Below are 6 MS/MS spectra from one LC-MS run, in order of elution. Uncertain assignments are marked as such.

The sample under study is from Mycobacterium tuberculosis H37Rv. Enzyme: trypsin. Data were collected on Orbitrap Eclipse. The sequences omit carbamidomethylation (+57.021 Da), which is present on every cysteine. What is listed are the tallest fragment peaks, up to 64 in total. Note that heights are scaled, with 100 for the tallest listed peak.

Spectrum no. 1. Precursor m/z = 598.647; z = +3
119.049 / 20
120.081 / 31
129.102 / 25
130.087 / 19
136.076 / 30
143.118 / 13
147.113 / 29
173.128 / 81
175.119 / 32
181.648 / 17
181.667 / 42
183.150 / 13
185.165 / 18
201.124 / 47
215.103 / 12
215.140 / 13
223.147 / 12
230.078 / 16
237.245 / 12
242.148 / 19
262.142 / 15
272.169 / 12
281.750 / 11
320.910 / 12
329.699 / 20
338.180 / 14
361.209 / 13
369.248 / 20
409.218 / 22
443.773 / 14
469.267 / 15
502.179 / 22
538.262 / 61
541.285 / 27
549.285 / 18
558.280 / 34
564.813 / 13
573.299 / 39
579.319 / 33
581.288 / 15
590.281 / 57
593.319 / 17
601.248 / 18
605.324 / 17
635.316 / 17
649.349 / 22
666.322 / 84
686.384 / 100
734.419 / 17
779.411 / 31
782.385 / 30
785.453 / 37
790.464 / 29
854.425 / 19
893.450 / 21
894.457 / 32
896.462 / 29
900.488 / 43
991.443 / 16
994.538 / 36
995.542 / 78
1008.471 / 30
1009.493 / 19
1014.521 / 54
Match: SRIDTLVDNLQEAYR with an M+1 precursor - very strong, 99%
Ion assignments:
119.049 / 20 n/a
120.081 / 31 n/a
129.102 / 25 n/a
130.087 / 19 n/a
136.076 / 30 immonium Y
143.118 / 13 n/a
147.113 / 29 n/a
173.128 / 81 n/a
175.119 / 32 y1
181.648 / 17 n/a
181.667 / 42 n/a
183.150 / 13 n/a
185.165 / 18 n/a
201.124 / 47 n/a
215.103 / 12 n/a
215.140 / 13 n/a
223.147 / 12 n/a
230.078 / 16 n/a
237.245 / 12 n/a
242.148 / 19 n/a
262.142 / 15 n/a
272.169 / 12 n/a
281.750 / 11 n/a
320.910 / 12 n/a
329.699 / 20 n/a
338.180 / 14 y2
361.209 / 13 n/a
369.248 / 20 n/a
409.218 / 22 y3
443.773 / 14 n/a
469.267 / 15 n/a
502.179 / 22 n/a
538.262 / 61 y4
541.285 / 27 n/a
549.285 / 18 n/a
558.280 / 34 n/a
564.813 / 13 n/a
573.299 / 39 b5
579.319 / 33 n/a
581.288 / 15 n/a
590.281 / 57 n/a
593.319 / 17 n/a
601.248 / 18 n/a
605.324 / 17 n/a
635.316 / 17 n/a
649.349 / 22 n/a
666.322 / 84 y5
686.384 / 100 b6
734.419 / 17 n/a
779.411 / 31 y6
782.385 / 30 n/a
785.453 / 37 b7
790.464 / 29 n/a
854.425 / 19 n/a
893.450 / 21 y7
894.457 / 32 y7+i
896.462 / 29 n/a
900.488 / 43 b8
991.443 / 16 y8-NH3
994.538 / 36 n/a
995.542 / 78 n/a
1008.471 / 30 y8
1009.493 / 19 n/a
1014.521 / 54 b9

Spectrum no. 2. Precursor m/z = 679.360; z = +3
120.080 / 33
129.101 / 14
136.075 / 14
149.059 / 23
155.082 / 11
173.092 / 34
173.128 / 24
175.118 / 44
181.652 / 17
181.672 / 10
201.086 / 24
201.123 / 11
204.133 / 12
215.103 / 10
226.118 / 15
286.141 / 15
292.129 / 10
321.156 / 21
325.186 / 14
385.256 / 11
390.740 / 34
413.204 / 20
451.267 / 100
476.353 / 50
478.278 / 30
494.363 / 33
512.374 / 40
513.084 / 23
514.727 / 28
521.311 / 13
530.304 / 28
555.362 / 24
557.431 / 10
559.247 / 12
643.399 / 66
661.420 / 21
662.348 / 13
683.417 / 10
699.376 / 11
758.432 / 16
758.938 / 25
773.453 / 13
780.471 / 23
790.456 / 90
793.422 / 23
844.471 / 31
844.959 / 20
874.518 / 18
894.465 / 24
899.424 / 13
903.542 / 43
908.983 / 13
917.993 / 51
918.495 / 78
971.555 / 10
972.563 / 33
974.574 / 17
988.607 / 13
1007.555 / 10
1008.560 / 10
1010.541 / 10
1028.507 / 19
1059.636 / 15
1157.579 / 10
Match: AEFGDGRPVVLTDTVGFVR with an M+1 precursor - strong, 90%
Ion assignments:
120.080 / 33 immonium F
129.101 / 14 n/a
136.075 / 14 n/a
149.059 / 23 n/a
155.082 / 11 n/a
173.092 / 34 a2
173.128 / 24 n/a
175.118 / 44 y1
181.652 / 17 n/a
181.672 / 10 n/a
201.086 / 24 b2
201.123 / 11 n/a
204.133 / 12 n/a
215.103 / 10 n/a
226.118 / 15 n/a
286.141 / 15 n/a
292.129 / 10 n/a
321.156 / 21 n/a
325.186 / 14 n/a
385.256 / 11 n/a
390.740 / 34 n/a
413.204 / 20 n/a
451.267 / 100 n/a
476.353 / 50 n/a
478.278 / 30 y4
494.363 / 33 n/a
512.374 / 40 n/a
513.084 / 23 n/a
514.727 / 28 n/a
521.311 / 13 n/a
530.304 / 28 n/a
555.362 / 24 n/a
557.431 / 10 n/a
559.247 / 12 n/a
643.399 / 66 n/a
661.420 / 21 n/a
662.348 / 13 n/a
683.417 / 10 n/a
699.376 / 11 n/a
758.432 / 16 y14²⁺
758.938 / 25 y14²⁺+i
773.453 / 13 n/a
780.471 / 23 n/a
790.456 / 90 n/a
793.422 / 23 y7
844.471 / 31 y16²⁺
844.959 / 20 n/a
874.518 / 18 n/a
894.465 / 24 y8
899.424 / 13 n/a
903.542 / 43 n/a
908.983 / 13 y17-H2O²⁺
917.993 / 51 y17²⁺
918.495 / 78 y17²⁺+i
971.555 / 10 n/a
972.563 / 33 n/a
974.574 / 17 n/a
988.607 / 13 n/a
1007.555 / 10 y9
1008.560 / 10 y9+i
1010.541 / 10 n/a
1028.507 / 19 b10
1059.636 / 15 n/a
1157.579 / 10 n/a

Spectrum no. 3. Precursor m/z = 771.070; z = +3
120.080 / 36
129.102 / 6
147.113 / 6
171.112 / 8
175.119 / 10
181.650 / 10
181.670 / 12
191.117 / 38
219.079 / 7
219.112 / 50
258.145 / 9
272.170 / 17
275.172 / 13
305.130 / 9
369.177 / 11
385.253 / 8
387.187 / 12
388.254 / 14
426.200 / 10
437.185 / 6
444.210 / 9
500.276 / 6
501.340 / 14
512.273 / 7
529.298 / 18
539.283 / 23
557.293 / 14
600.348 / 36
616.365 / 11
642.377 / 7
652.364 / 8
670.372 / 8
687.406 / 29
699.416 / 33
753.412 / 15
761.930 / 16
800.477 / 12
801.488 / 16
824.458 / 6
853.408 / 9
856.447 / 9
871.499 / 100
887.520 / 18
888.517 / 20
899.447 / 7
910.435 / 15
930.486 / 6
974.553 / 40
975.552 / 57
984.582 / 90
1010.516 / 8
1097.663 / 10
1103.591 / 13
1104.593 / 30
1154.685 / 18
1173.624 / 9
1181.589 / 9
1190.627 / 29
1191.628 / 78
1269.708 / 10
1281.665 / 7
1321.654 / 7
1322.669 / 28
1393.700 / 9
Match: QQLGIDFAGVVTAVGPDVTEHR with an M+2 precursor - weak, 60%; alternatively another sequence or form - weak, 40%
Ion assignments:
120.080 / 36 immonium F
129.102 / 6 n/a
147.113 / 6 n/a
171.112 / 8 n/a
175.119 / 10 y1
181.650 / 10 n/a
181.670 / 12 n/a
191.117 / 38 n/a
219.079 / 7 n/a
219.112 / 50 n/a
258.145 / 9 n/a
272.170 / 17 n/a
275.172 / 13 n/a
305.130 / 9 n/a
369.177 / 11 n/a
385.253 / 8 n/a
387.187 / 12 n/a
388.254 / 14 n/a
426.200 / 10 n/a
437.185 / 6 n/a
444.210 / 9 n/a
500.276 / 6 n/a
501.340 / 14 n/a
512.273 / 7 n/a
529.298 / 18 n/a
539.283 / 23 n/a
557.293 / 14 n/a
600.348 / 36 n/a
616.365 / 11 n/a
642.377 / 7 n/a
652.364 / 8 n/a
670.372 / 8 n/a
687.406 / 29 n/a
699.416 / 33 n/a
753.412 / 15 n/a
761.930 / 16 n/a
800.477 / 12 n/a
801.488 / 16 n/a
824.458 / 6 n/a
853.408 / 9 y7
856.447 / 9 n/a
871.499 / 100 n/a
887.520 / 18 n/a
888.517 / 20 n/a
899.447 / 7 n/a
910.435 / 15 y8
930.486 / 6 n/a
974.553 / 40 n/a
975.552 / 57 n/a
984.582 / 90 n/a
1010.516 / 8 n/a
1097.663 / 10 n/a
1103.591 / 13 n/a
1104.593 / 30 n/a
1154.685 / 18 n/a
1173.624 / 9 n/a
1181.589 / 9 y11
1190.627 / 29 n/a
1191.628 / 78 n/a
1269.708 / 10 n/a
1281.665 / 7 n/a
1321.654 / 7 n/a
1322.669 / 28 n/a
1393.700 / 9 n/a

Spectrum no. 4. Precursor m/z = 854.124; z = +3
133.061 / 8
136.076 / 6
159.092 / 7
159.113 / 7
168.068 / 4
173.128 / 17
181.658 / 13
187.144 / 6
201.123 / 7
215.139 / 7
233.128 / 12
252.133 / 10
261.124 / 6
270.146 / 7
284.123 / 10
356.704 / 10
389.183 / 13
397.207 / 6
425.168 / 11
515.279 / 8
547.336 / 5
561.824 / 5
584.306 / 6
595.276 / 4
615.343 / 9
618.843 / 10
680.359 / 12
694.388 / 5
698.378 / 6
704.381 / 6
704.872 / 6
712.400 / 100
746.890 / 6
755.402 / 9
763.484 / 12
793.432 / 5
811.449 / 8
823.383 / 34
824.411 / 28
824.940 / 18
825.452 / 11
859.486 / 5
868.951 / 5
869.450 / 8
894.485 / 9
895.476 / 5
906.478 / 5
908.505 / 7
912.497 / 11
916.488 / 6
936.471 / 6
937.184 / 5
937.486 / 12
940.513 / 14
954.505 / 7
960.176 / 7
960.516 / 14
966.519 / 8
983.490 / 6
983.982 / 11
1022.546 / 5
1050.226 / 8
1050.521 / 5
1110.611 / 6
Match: LTPGEISLTPPDDLGIDIPPSGVQK with an M+1 precursor - strong, 90%
Ion assignments:
133.061 / 8 n/a
136.076 / 6 n/a
159.092 / 7 n/a
159.113 / 7 n/a
168.068 / 4 n/a
173.128 / 17 n/a
181.658 / 13 n/a
187.144 / 6 a2
201.123 / 7 n/a
215.139 / 7 b2
233.128 / 12 n/a
252.133 / 10 n/a
261.124 / 6 n/a
270.146 / 7 n/a
284.123 / 10 int PGE
356.704 / 10 y7²⁺
389.183 / 13 n/a
397.207 / 6 int PGEI
425.168 / 11 int PPDD
515.279 / 8 n/a
547.336 / 5 n/a
561.824 / 5 n/a
584.306 / 6 n/a
595.276 / 4 int PPDDLG
615.343 / 9 y6
618.843 / 10 n/a
680.359 / 12 b7-H2O
694.388 / 5 y7-H2O
698.378 / 6 b7
704.381 / 6 n/a
704.872 / 6 n/a
712.400 / 100 y7
746.890 / 6 n/a
755.402 / 9 n/a
763.484 / 12 n/a
793.432 / 5 b8-H2O
811.449 / 8 b8
823.383 / 34 n/a
824.411 / 28 n/a
824.940 / 18 n/a
825.452 / 11 n/a
859.486 / 5 n/a
868.951 / 5 n/a
869.450 / 8 n/a
894.485 / 9 b9-H2O
895.476 / 5 n/a
906.478 / 5 n/a
908.505 / 7 n/a
912.497 / 11 b9
916.488 / 6 n/a
936.471 / 6 n/a
937.184 / 5 n/a
937.486 / 12 n/a
940.513 / 14 y9
954.505 / 7 n/a
960.176 / 7 n/a
960.516 / 14 n/a
966.519 / 8 y19-NH3²⁺
983.490 / 6 n/a
983.982 / 11 n/a
1022.546 / 5 y20-H2O²⁺
1050.226 / 8 n/a
1050.521 / 5 n/a
1110.611 / 6 y11

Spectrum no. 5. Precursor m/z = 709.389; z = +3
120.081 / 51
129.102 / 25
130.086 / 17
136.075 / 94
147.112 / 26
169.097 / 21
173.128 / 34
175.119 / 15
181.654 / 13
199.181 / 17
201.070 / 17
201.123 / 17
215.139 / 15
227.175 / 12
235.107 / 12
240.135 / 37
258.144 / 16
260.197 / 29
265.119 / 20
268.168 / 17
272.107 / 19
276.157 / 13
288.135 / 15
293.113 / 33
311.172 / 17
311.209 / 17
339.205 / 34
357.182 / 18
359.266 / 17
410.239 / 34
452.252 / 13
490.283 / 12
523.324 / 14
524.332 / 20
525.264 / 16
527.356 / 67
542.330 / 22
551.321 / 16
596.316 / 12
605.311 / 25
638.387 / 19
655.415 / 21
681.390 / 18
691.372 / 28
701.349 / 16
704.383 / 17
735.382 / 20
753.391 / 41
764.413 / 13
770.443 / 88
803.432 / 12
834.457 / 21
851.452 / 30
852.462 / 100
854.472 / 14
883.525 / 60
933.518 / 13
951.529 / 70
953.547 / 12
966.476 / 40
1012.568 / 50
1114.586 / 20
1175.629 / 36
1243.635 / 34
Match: LPW(kyn)PPGTVVYEIDQPAVIK - weak, 50%; alternatively another sequence or form - weak, 50%
Ion assignments:
120.081 / 51 n/a
129.102 / 25 y1-H2O
130.086 / 17 y1-NH3
136.075 / 94 immonium Y
147.112 / 26 y1
169.097 / 21 int PA
173.128 / 34 int TV-CO
175.119 / 15 n/a
181.654 / 13 n/a
199.181 / 17 n/a
201.070 / 17 n/a
201.123 / 17 int TV
215.139 / 15 n/a
227.175 / 12 n/a
235.107 / 12 n/a
240.135 / 37 int GTV-H2O
258.144 / 16 int GTV
260.197 / 29 y2
265.119 / 20 int YE-CO
268.168 / 17 int PAV
272.107 / 19 n/a
276.157 / 13 n/a
288.135 / 15 int PW(kyn)
293.113 / 33 int YE
311.172 / 17 n/a
311.209 / 17 n/a
339.205 / 34 n/a
357.182 / 18 n/a
359.266 / 17 y3
410.239 / 34 n/a
452.252 / 13 int PPGTV
490.283 / 12 n/a
523.324 / 14 n/a
524.332 / 20 n/a
525.264 / 16 n/a
527.356 / 67 y5
542.330 / 22 n/a
551.321 / 16 int PPGTVV
596.316 / 12 n/a
605.311 / 25 n/a
638.387 / 19 y6-NH3
655.415 / 21 y6
681.390 / 18 n/a
691.372 / 28 n/a
701.349 / 16 n/a
704.383 / 17 n/a
735.382 / 20 b7-H2O
753.391 / 41 b7
764.413 / 13 n/a
770.443 / 88 y7
803.432 / 12 n/a
834.457 / 21 b8-H2O
851.452 / 30 n/a
852.462 / 100 b8
854.472 / 14 y16-H2O²⁺
883.525 / 60 y8
933.518 / 13 b9-H2O
951.529 / 70 b9
953.547 / 12 n/a
966.476 / 40 n/a
1012.568 / 50 y9
1114.586 / 20 b10
1175.629 / 36 y10
1243.635 / 34 b11

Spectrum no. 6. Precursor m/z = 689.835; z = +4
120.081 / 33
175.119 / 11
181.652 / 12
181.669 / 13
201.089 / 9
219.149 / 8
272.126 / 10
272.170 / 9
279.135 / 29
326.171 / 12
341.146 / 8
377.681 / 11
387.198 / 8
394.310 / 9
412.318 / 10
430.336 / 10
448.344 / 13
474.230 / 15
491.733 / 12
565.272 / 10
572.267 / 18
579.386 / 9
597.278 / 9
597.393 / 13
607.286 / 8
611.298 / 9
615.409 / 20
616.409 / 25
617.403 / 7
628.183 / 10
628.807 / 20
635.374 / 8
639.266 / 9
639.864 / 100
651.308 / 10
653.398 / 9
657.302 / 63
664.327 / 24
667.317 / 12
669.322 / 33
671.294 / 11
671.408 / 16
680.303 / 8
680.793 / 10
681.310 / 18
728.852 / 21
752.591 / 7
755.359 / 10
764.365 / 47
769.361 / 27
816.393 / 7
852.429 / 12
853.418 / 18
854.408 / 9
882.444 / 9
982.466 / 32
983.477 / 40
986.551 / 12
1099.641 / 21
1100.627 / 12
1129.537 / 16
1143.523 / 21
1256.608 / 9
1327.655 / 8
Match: AHYDGLPVEFVAEAICTLGTHSPDR with an M+1 precursor - very strong, 99%
Ion assignments:
120.081 / 33 immonium F
175.119 / 11 y1
181.652 / 12 n/a
181.669 / 13 n/a
201.089 / 9 int AE
219.149 / 8 n/a
272.126 / 10 int AEA
272.170 / 9 n/a
279.135 / 29 n/a
326.171 / 12 int PVE
341.146 / 8 n/a
377.681 / 11 b7²⁺
387.198 / 8 y3
394.310 / 9 n/a
412.318 / 10 n/a
430.336 / 10 n/a
448.344 / 13 n/a
474.230 / 15 y4
491.733 / 12 b9²⁺
565.272 / 10 b10²⁺
572.267 / 18 y10²⁺
579.386 / 9 n/a
597.278 / 9 n/a
597.393 / 13 n/a
607.286 / 8 n/a
611.298 / 9 y5
615.409 / 20 n/a
616.409 / 25 n/a
617.403 / 7 n/a
628.183 / 10 n/a
628.807 / 20 y11²⁺
635.374 / 8 n/a
639.266 / 9 n/a
639.864 / 100 n/a
651.308 / 10 n/a
653.398 / 9 n/a
657.302 / 63 b6
664.327 / 24 y12²⁺
667.317 / 12 n/a
669.322 / 33 n/a
671.294 / 11 n/a
671.408 / 16 n/a
680.303 / 8 n/a
680.793 / 10 n/a
681.310 / 18 n/a
728.852 / 21 y13²⁺
752.591 / 7 n/a
755.359 / 10 y14-H2O²⁺
764.365 / 47 y14²⁺
769.361 / 27 y7
816.393 / 7 n/a
852.429 / 12 n/a
853.418 / 18 b8
854.408 / 9 n/a
882.444 / 9 y8
982.466 / 32 b9
983.477 / 40 b9+i
986.551 / 12 n/a
1099.641 / 21 n/a
1100.627 / 12 n/a
1129.537 / 16 b10
1143.523 / 21 y10
1256.608 / 9 y11
1327.655 / 8 y12